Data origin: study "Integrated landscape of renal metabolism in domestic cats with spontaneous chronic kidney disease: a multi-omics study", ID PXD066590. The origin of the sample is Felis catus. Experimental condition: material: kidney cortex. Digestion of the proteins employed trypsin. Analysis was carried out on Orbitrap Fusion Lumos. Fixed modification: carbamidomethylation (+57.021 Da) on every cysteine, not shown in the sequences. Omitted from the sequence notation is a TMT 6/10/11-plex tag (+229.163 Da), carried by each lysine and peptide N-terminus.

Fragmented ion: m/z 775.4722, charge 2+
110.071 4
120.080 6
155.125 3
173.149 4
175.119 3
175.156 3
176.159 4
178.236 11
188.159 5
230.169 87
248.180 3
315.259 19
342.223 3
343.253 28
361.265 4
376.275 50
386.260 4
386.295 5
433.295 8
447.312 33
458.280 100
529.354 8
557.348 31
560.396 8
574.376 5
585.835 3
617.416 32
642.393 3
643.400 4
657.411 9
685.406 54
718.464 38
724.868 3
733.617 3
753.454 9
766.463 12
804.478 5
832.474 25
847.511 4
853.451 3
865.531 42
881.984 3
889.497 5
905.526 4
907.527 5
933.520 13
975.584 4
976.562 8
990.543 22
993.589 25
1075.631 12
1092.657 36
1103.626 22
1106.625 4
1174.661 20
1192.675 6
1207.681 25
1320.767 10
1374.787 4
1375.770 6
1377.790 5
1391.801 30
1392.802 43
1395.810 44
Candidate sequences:
#1 LDVQFTGLAK (99%)
PTMs: only the fixed ones
Share of listed intensity explained: 74%
Cleavages seen: 9 of 9
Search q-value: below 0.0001
From protein: Calponin-homology (CH) domain-containing protein (FLNA, A0ABI7VSR4)
Location: 907-916
Precursor neutral mass: 1548.930 Da
Order not fixed by the main ion series: none
What each peak is: 458.280 -> b2+, 230.169 -> intact tag, 685.406 -> b4+, 376.275 -> y1+, 865.531 -> y6+, 718.464 -> y5+, 1092.657 -> y8+, 447.312 -> y2+, 617.416 -> y4+, 557.348 -> b3+, 343.253 -> b1+, 993.589 -> y7+, 832.474 -> b5+, 1207.681 -> y9+, 1103.626 -> b8+, 990.543 -> b7+, 1174.661 -> b9+, 315.259 -> a1+, 933.520 -> b6+, 1075.631 -> y8-NH3+, 766.463 -> precursor-H2O++, 657.411 -> a4+, 560.396 -> y3+, 529.354 -> a3+, 976.562 -> y7-NH3+, 120.080 -> imm F, 804.478 -> a5+, 905.526 -> a6+, 975.584 -> y7-H2O+